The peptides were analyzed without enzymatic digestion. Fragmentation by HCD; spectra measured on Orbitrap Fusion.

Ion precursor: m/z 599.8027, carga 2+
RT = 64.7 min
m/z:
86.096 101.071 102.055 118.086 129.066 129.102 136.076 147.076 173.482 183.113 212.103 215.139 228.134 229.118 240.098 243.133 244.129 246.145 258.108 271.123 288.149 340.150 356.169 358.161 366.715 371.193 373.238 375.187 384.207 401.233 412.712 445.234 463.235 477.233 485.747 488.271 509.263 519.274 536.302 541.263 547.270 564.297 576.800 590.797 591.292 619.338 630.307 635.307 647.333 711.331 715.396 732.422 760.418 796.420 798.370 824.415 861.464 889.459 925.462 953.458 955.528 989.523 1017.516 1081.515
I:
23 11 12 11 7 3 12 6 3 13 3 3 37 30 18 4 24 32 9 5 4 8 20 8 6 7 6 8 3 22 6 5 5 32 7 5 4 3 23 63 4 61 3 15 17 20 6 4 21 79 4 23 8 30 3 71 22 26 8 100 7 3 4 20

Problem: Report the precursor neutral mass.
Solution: In daltons, 1197.591, from (m/z − 1.00728) × 2.

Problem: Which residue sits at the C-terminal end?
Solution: V, valine.

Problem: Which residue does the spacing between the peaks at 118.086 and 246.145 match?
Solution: gap=128.059; residue=glutamine (Q); residue mass=128.059

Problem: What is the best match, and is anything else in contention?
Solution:
#1 RMLYM(+15.99)IEQV [99%]

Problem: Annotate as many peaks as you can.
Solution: y1 (118.086); y2 (246.145); y3 (375.187); y4 (488.271); y5 (635.307); y6 (798.370); b2 (288.149); b3 (401.233); b4 (564.297); b5 (711.331); b5 2+ (356.169); b6 (824.415); b6 2+ (412.712); b7 (953.458); b7 2+ (477.233); b8 (1081.515); b8 2+ (541.263); y2-H2O (228.134); y2-NH3 (229.118); y3-NH3 (358.161); b2-NH3 (271.123); b3-NH3 (384.207); b4-NH3 (547.270); b5-CH4SO (647.333); b6-CH4SO (760.418); b7-CH4SO (889.459); b8-CH4SO (1017.516); a3 (373.238); a4 (536.302); a6 (796.420); a7 (925.462); p-H2O 2+ (590.797); p-NH3 2+ (591.292); IE-CO internal (215.139); EQ-H2O internal (240.098); IE internal (243.133); EQ internal (258.108); IEQ internal (371.193); immonium L/I (86.096); immonium Q (101.071); immonium E (102.055); immonium Y (136.076)

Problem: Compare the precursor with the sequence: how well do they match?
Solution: Calc. m/z 599.8016, error +1.9 ppm.

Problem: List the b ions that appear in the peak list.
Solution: b2, b3, b4, b5, b6, b7 and b8.

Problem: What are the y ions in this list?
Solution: y1, y2, y3, y4, y5 and y6.

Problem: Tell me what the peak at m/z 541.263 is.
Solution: For m/z 541.263, the assignment is b8 2+: the first 8 residues (RMLYMIEQ), charge 2+.